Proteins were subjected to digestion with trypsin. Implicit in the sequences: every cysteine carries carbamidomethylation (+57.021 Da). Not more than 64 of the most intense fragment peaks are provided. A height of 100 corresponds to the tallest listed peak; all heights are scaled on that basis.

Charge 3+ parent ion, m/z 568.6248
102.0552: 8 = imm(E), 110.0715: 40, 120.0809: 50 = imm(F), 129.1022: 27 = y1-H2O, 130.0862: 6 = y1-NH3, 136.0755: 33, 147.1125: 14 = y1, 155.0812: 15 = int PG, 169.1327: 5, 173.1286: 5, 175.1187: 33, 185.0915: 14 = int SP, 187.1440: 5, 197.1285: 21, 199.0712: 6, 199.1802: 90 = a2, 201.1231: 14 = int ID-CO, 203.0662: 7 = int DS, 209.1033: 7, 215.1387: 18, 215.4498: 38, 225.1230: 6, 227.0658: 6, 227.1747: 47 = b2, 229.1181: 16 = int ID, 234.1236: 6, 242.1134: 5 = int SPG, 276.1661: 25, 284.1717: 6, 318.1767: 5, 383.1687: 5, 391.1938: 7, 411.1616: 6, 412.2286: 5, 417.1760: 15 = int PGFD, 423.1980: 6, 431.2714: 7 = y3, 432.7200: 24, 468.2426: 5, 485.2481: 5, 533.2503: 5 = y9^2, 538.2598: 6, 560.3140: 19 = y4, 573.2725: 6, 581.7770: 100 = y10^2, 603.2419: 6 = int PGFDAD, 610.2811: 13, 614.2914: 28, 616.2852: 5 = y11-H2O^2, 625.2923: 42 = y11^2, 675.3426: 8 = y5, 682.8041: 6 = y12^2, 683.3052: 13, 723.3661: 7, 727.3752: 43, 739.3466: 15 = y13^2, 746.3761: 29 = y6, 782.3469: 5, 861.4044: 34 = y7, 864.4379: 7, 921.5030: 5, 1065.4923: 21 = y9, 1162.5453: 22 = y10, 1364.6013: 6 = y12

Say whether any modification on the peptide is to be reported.
Nope.

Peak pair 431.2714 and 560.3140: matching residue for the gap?
The interval measures 129.0426 and matches glutamate (E), residue mass 129.0426.

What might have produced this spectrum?
1) ILIDSPGFDADEQRK: 0.99

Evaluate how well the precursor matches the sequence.
Theoretical m/z = 568.6248, thus error = 0.0 ppm.